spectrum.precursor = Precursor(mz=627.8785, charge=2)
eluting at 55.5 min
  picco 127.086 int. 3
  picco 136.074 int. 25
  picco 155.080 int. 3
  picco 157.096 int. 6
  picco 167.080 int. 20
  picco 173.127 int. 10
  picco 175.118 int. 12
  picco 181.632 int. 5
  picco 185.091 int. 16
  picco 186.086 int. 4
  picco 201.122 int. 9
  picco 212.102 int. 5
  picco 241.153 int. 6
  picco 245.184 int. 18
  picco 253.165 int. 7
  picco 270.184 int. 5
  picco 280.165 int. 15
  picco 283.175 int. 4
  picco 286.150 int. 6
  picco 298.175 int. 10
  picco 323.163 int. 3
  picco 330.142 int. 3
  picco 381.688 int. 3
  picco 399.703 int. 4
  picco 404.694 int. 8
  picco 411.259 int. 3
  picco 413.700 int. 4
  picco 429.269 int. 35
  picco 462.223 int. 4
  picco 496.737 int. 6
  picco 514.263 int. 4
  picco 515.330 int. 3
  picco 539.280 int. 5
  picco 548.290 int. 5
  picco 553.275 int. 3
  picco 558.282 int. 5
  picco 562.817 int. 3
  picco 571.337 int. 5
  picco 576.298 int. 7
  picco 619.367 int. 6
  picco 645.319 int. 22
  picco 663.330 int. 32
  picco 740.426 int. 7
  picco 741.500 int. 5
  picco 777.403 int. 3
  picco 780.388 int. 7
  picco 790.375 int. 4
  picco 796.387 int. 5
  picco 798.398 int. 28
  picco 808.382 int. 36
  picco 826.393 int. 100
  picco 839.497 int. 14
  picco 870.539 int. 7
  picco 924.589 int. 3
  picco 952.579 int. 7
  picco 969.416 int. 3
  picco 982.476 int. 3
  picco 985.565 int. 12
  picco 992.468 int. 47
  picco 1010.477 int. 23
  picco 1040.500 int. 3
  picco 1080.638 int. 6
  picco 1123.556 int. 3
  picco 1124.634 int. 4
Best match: IRDEILVIQR, very strong, 99%
Calculated mass: 1253.7456 Da | Precursor error: -2.5 ppm | Share of listed intensity explained: 16% | Cleavages seen: 8 of 9 | Neutral mass: 1253.742 Da | Residues whose order the peaks leave open: none
Identified fragments: 839.497 [b7]; 985.565 [y8]; 175.118 [y1]; 740.426 [b6]; 952.579 [b8]; 870.539 [y7]; 253.165 [b2-NH3]; 1080.638 [b9]; 619.367 [precursor-NH3²⁺]; 286.150 [y2-NH3]; 741.500 [y6]; 571.337 [y9²⁺]; 514.263 [b4]; 1124.634 [y9-NH3]; 562.817 [y9-NH3²⁺]; 924.589 [a8]; 515.330 [y4]

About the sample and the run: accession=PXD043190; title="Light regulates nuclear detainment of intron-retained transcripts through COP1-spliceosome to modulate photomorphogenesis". The sample under study is from Arabidopsis thaliana. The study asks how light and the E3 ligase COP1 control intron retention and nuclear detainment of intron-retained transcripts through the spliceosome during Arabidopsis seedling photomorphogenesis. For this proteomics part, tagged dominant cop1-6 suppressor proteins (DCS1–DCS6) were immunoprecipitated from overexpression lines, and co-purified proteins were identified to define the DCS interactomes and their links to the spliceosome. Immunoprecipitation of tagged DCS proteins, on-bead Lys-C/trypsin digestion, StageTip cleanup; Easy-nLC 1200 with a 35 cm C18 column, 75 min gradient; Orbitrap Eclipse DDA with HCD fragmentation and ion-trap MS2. Sample conditions: genotype: DCS2 overexpression (YFP tag); treatment: immunoprecipitation bait DCS2 (YFP tag). Peptides were generated by digestion with trypsin. Fragmentation technique: HCD.